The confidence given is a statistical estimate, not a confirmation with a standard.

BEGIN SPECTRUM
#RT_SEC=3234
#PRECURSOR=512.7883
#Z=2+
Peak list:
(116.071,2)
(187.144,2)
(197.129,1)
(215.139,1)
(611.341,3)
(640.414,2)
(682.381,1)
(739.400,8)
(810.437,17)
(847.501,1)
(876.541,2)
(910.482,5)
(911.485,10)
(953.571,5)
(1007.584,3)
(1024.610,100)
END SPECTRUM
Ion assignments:
m/z 611.341: y4
m/z 682.381: y5
m/z 739.400: y6
m/z 810.437: y7
m/z 911.485: y8
m/z 215.139: b2
m/z 197.129: b2-H2O
m/z 187.144: a2
Ranking:
1. ITAGAHRLW (99%)
PTMs: none; Chemical formula: C47H73N15O11; Calculated monoisotopic mass: 1023.5614 Da; Mass error: +0.6 ppm; Share of listed intensity explained: 27%; Backbone bonds with an ion: 5 of 8; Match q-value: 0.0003; Organism: Homo sapiens; Precursor neutral mass: 1023.562 Da; Stretches of unproven order: H6-W9

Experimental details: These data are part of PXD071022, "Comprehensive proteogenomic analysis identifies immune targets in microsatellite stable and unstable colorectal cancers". Sample species: Homo sapiens. Sample conditions: material: primary tumor tissue (colon); clinical group: colorectal adenocarcinoma; extract: HLA class I peptides (W6/32 immunoprecipitation). These peptides were analyzed without prior protease digestion. The experiment used Orbitrap Ascend as its mass spectrometer.